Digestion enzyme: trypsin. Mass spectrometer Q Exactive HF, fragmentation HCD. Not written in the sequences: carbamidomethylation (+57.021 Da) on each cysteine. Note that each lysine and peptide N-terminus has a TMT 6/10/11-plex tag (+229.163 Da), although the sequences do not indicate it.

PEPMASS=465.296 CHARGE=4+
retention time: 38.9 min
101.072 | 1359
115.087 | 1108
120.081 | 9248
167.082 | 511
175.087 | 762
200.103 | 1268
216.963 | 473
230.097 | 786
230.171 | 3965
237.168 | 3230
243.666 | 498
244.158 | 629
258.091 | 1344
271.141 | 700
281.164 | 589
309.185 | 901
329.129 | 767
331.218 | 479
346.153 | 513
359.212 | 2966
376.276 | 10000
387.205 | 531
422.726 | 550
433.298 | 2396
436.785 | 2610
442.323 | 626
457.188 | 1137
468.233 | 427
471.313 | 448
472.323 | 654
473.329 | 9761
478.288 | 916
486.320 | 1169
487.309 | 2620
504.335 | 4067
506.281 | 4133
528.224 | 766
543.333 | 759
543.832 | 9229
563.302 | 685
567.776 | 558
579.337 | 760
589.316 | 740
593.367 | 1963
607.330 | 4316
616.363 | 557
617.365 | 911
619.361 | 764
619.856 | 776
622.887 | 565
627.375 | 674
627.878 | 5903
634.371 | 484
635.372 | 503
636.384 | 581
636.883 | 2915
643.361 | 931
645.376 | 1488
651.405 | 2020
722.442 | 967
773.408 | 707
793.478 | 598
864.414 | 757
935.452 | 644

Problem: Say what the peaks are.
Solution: y1 +K = 376.276 | y2 +P = 473.329 | y2++ = 237.168 | b4++ = 436.785 | b5++ +V = 486.320 | b6++ +D = 543.832 | b7++ +V = 593.367 | b8++ +S = 636.883 | b8-H2O++ = 627.878 | cleaved tag = 230.171

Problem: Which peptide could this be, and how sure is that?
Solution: IKGDVDVSLPK
Assignment confidence: 0.99
Probable co-eluting peptide: EFTPCAQAAFQK (4+, m/z 464.75): y2 = 504.335 | b2 = 506.281 | b3 = 607.330 | y3 = 651.405 | y4 = 722.442 | y5 = 793.478 | b5 = 864.414 | b6 = 935.452